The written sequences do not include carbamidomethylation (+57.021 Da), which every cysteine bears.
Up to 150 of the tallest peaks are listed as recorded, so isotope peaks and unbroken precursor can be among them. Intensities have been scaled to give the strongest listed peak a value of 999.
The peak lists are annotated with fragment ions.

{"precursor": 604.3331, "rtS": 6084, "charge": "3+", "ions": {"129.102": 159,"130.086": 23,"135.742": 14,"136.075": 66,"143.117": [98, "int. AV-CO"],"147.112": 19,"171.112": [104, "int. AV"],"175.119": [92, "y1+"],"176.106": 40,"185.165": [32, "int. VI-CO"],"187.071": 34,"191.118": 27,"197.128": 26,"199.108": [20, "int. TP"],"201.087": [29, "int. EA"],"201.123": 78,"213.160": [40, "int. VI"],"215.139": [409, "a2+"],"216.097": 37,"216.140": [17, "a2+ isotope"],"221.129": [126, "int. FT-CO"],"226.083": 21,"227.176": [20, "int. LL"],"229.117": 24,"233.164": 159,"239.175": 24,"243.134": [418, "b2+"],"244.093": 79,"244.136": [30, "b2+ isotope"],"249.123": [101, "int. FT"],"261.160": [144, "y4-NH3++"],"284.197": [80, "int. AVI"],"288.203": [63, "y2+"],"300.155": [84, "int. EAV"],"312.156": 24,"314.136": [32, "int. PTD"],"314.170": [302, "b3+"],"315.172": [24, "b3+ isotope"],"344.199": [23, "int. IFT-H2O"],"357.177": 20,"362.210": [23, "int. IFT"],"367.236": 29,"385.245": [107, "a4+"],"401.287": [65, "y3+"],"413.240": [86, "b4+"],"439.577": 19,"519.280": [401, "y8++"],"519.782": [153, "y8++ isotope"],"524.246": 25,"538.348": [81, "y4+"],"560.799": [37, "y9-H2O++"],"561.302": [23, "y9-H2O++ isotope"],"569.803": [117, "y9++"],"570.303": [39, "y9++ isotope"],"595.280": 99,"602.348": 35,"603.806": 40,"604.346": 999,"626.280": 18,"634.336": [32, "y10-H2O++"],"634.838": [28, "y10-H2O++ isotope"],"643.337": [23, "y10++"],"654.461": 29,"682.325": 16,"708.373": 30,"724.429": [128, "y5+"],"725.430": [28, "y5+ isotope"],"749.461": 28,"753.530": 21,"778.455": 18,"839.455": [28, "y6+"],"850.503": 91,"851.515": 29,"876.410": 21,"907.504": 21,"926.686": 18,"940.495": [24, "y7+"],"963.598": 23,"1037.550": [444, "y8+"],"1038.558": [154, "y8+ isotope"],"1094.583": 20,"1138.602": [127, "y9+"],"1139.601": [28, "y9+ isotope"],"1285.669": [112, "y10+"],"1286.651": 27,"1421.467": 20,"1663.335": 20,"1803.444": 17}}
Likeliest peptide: LEAVIFTPTDWHLLR, firm
Mods: none
Precursor mass error: -0.2 ppm
Intensity explained: 64%
Bond coverage: 13 of 14
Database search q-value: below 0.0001
Species: Escherichia coli
Order not fixed by the main ion series: L1-E2

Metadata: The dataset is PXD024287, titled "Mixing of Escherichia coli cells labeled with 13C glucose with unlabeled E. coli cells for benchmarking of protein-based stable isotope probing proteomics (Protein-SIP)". The biological source of the sample is Escherichia coli. The sample: strain: K-12; material: cell pellet; medium: M9 minimal medium with glucose. Protease for the digest: trypsin. The instrument was Q Exactive Plus, and the fragmentation method was HCD.